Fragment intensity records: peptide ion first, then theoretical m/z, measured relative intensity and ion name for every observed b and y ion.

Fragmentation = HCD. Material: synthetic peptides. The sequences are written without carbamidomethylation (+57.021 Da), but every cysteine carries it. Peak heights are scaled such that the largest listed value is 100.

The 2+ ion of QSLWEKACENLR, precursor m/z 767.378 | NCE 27
175.119	17	y1
216.098	22	b2
329.182	39	b3
402.246	13	y3
445.729	9	y7^2
510.251	9	y8^2
515.261	13	b4
531.289	13	y4
603.290	30	y9^2
644.304	17	b5
659.832	52	y10^2
691.319	43	y5
703.348	35	y11^2
762.356	100	y6
843.436	9	b7
890.451	87	y7
1019.494	78	y8
1205.573	74	y9
1318.657	13	y10

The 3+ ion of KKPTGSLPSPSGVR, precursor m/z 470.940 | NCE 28
129.102	9	b2^2
175.119	2	y1
257.197	6	b2
258.150	34	y5^2
300.179	3	b6^2
301.666	1	y6^2
331.209	3	y3
350.193	100	y7^2
356.721	25	b7^2
405.248	9	b8^2
406.735	3	y8^2
418.241	8	y4
448.764	12	b9^2
455.298	1	b4
497.290	2	b10^2
512.319	2	b5
515.294	75	y5
577.812	3	y12^2
599.351	15	b6
602.326	28	y6
641.859	2	y13^2
699.378	91	y7
712.435	52	b7
896.520	5	b9

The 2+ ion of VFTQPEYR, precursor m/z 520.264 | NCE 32
175.119	6	y1
247.144	24	b2
282.642	3	y4^2
338.182	24	y2
348.192	4	b3
467.225	3	y3
564.278	100	y4
692.336	19	y5
793.384	96	y6
940.452	19	y7

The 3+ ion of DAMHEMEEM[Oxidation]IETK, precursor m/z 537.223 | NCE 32
147.113	54	y1
187.071	35	b2
245.647	2	y4^2
248.160	100	y2
292.610	2	b5^2
319.165	6	y5^2
377.203	51	y3
422.652	4	b7^2
455.171	24	b4
487.173	3	b8^2
490.287	68	y4
584.213	71	b5
637.323	40	y5
646.779	14	y10^2
712.299	16	y11^2
715.254	42	b6
766.365	24	y6
844.296	37	b7
895.408	9	y7
973.339	22	b8
1120.374	8	b9
1155.491	10	y9

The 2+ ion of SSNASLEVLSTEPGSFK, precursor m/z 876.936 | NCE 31
147.113	3	y1
175.071	2	b2
289.114	11	b3
294.181	6	y2
360.151	14	b4
381.213	4	y3
438.235	2	y4
447.183	5	b5
535.287	100	y5
560.267	4	b6
664.330	8	y6
689.310	6	b7
765.378	11	y7
788.378	5	b8
852.410	31	y8
901.463	2	b9
965.494	29	y9
1064.562	17	y10
1193.605	17	y11
1306.689	8	y12
1393.721	8	y13
1464.758	1	y14

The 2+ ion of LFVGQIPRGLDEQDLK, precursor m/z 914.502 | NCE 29
147.113	58	y1
260.197	92	y2
261.160	57	b2
375.224	18	y3
545.308	15	b5
632.325	32	y5
658.392	23	b6
734.891	32	y13^2
784.426	41	y14^2
857.960	23	y15^2
1170.611	72	y10
1196.679	51	b11
1283.695	15	y11
1325.721	24	b12
1453.780	20	b13
1468.775	19	y13
1568.807	100	b14
1681.891	16	b15

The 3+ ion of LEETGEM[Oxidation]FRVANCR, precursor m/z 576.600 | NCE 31
175.119	2	y1
243.134	34	b2
372.177	4	b3
388.203	1	y6^2
449.193	1	y3
461.737	3	y7^2
520.230	2	y4
535.255	7	y8^2
599.776	4	y9^2
619.298	3	y5
628.287	26	y10^2
678.811	42	y11^2
743.332	100	y12^2
807.854	38	y13^2

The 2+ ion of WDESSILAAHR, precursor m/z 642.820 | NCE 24
175.119	40	y1
302.114	60	b2
312.178	33	y2
383.215	47	y3
431.156	33	b3
454.252	73	y4
492.267	40	y9^2
549.781	27	y10^2
567.336	100	y5
680.420	33	y6
718.304	13	b6
767.452	47	y7
831.388	13	b7
854.484	53	y8
983.527	93	y9
1098.554	33	y10
1110.521	13	b10

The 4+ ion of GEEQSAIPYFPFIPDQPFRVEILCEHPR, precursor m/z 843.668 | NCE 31
175.119	4	y1
187.071	14	b2
272.172	6	y2
316.114	9	b3
409.231	6	y3
444.173	4	b4
531.205	2	b5
602.242	11	b6
631.653	6	y15^3
669.347	2	y16^3
698.304	7	y5
715.326	12	b7
750.721	6	y18^3
776.906	10	y12^2
799.744	5	y19^3
811.388	4	y6
840.936	49	y13^2
886.449	2	y21^3
898.449	5	y14^2
924.472	7	y7
946.975	99	y15^2
975.442	4	b9
1003.517	15	y16^2
1077.052	12	y17^2
1122.510	4	b10
1125.578	100	y18^2
1199.112	16	y19^2
1280.644	4	y20^2
1281.139	11	b22^2
1329.170	7	y21^2

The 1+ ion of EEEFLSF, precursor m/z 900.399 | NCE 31
166.086	6	y1
253.118	23	y2
259.092	51	b2
388.135	100	b3
535.203	18	b4
648.288	5	b5

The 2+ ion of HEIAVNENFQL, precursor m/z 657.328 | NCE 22
132.102	16	y1
260.160	52	y2
267.109	7	b2
380.193	12	b3
397.196	8	b7^2
407.229	13	y3
451.230	18	b4
454.217	24	b8^2
521.272	6	y4
527.751	100	b9^2
550.298	59	b5
591.781	21	b10^2
664.341	27	b6
764.357	14	y6
793.384	31	b7
907.427	78	b8
1054.495	78	b9
1182.554	14	b10

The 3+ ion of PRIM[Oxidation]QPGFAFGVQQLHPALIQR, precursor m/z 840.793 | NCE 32
175.119	18	y1
370.200	4	b6^2
416.262	6	y3
417.751	16	y7^2
507.763	7	b9^2
581.297	5	b10^2
609.808	15	b11^2
642.339	9	b5
680.396	4	y12^2
697.436	100	y6
723.372	10	b13^2
787.401	15	b14^2
789.449	5	y14^2
834.494	46	y7
912.472	10	b16^2
943.482	7	b8
947.578	9	y8
1014.519	11	b9
1075.637	9	y9
1161.587	7	b10
1203.696	10	y10
1218.609	10	b11
1317.677	11	b12
1359.786	7	y12
1686.878	6	b15

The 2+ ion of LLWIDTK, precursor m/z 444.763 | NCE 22
227.175	35	b2
248.160	13	y2
331.679	6	y5^2
363.187	5	y3
388.221	3	y6^2
413.255	4	b3
476.271	10	y4
641.366	2	b5
662.351	100	y5
775.435	12	y6